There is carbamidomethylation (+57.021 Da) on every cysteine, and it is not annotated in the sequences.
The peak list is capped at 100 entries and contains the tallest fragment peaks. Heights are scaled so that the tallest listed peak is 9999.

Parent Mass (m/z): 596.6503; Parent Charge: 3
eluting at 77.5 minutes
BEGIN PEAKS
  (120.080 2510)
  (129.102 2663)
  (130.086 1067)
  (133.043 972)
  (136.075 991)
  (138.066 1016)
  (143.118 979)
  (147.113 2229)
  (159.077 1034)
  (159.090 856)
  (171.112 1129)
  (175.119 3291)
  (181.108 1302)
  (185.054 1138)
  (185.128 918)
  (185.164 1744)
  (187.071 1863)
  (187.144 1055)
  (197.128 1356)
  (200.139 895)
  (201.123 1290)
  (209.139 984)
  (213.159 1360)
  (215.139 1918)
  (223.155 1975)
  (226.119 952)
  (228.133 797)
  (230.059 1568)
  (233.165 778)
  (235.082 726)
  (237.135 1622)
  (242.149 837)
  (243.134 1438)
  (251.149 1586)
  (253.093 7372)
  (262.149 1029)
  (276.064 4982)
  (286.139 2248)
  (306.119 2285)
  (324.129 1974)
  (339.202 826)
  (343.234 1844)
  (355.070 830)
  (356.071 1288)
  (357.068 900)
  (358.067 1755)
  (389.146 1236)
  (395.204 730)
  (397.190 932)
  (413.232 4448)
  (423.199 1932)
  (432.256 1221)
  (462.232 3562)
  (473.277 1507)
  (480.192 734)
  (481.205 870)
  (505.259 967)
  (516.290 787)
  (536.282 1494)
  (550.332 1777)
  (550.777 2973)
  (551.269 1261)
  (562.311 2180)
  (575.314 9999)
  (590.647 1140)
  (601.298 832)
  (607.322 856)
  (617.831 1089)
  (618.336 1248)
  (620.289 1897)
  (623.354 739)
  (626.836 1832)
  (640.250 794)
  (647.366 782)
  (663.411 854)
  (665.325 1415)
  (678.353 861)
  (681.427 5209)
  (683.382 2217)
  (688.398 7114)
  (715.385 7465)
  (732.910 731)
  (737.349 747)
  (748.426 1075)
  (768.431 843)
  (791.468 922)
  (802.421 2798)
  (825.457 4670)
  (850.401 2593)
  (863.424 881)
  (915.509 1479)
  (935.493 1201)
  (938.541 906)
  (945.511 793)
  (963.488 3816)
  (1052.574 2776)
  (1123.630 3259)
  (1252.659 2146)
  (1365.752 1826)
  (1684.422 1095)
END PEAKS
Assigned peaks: 175.12 y1 +R; 462.23 y4 +GTE; 575.31 y5 +I; 688.40 y6 +I; 825.46 y7 +H; 413.23 y7++; 938.54 y8 +L; 1052.57 y10 +GG; 850.40 b9; 963.49 b10 +L; 550.78 b11++ +H; 607.32 b12++ +I; 935.49 a10; 590.65 p-H2O+++; 228.13 internal GGL
What it could be: {"HEAVLAS[Formyl]GGLHIIGTER": "50%", "[Formyl]-HEAVLASGGLHIIGTER": "25%", "HEAVLS[Formyl]AGGLHIIGTER": "10%"}

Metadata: Protease used: trypsin. Recorded with HCD fragmentation (instrument: Q Exactive).